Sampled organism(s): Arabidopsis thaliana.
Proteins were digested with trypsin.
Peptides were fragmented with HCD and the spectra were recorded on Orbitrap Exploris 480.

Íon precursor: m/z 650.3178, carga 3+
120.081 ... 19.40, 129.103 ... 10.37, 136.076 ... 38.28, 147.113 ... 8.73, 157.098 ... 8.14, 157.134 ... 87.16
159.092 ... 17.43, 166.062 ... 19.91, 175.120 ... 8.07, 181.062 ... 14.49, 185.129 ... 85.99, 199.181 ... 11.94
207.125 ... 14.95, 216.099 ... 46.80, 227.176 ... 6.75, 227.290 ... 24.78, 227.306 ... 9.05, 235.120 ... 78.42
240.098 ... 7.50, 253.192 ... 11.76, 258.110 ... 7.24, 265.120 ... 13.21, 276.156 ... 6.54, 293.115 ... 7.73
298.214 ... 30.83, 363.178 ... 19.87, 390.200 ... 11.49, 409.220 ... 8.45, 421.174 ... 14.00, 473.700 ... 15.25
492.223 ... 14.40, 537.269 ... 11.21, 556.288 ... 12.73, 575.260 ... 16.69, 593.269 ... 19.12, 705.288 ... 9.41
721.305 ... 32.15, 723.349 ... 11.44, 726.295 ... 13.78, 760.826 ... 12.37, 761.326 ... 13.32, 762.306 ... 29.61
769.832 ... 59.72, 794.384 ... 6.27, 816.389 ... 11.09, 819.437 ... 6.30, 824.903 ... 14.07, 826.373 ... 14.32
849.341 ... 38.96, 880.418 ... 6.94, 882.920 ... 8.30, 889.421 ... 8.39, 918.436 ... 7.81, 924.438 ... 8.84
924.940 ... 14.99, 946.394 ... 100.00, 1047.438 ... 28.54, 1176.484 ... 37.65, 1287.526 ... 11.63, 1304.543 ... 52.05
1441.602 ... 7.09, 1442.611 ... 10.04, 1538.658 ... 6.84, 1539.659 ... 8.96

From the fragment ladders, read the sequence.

In neutral form, the 3+ precursor at m/z 650.3178 has a mass of 1947.932 Da.

y ladder (C-terminus first), start = water + proton (19.018):
y1 175.120: +156.102 = R
y3 409.220: +234.100 = tentatively A + Y, or F + S, or H + P, order unknown
y4 556.288: +147.068 = F
y5 705.288: +149.000 = C(+45.99)
y6 762.306: +57.018 = G
y7 849.341: +87.035 = S
y8 946.394: +97.053 = P
y9 1047.438: +101.044 = T
y10 1176.484: +129.046 = E
y11 1304.543: +128.059 = Q
y12 1441.602: +137.059 = H
y13 1538.658: +97.056 = P
Interval from the last y ion to the full peptide (MH+): 410.28 = unidentified residues

b series, N-terminal residue first, counted from a proton (1.007):
b2 185.129: +184.122 = tentatively A + L/I, order unknown
b3 298.214: +113.085 = L/I

b 298.214 plus y 1538.658 differs from the neutral mass plus two protons by 113.07 = L/I

So far the sequence reads [184.122]LLPHQETPSGC(mmts)F[234.100]R, with masses in place of the unread parts. L = Leu or Ile.

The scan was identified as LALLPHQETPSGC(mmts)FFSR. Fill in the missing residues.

The gap of 184.122 is LA, calculated 184.121.
The gap of 234.100 is FS, calculated 234.100.
Calculated mass 1947.934 Da; observed 1947.932 Da.

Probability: 99%
Explained peaks: 175.12 y1, 409.22 y3, 556.29 y4, 705.29 y5, 762.31 y6, 849.34 y7, 946.39 y8, 473.70 y8^2, 1047.44 y9, 1176.48 y10, 1304.54 y11, 1441.60 y12, 721.31 y12^2, 1538.66 y13, 769.83 y13^2, 826.37 y14^2, 882.92 y15^2, 918.44 y16^2, 185.13 b2, 298.21 b3, 1287.53 y11-NH3, 760.83 y13-H2O^2, 157.13 a2, 199.18 internal-LL-CO, 207.13 internal-PH-CO, 227.18 internal-LL, 235.12 internal-PH, 240.10 internal-QE-H2O, 258.11 internal-QE, 363.18 internal-PHQ, 492.22 internal-PHQE, 593.27 internal-PHQET, 120.08 immonium F, 761.33 y13-H2O^2+i, 1442.61 y12+i, 1539.66 y13+i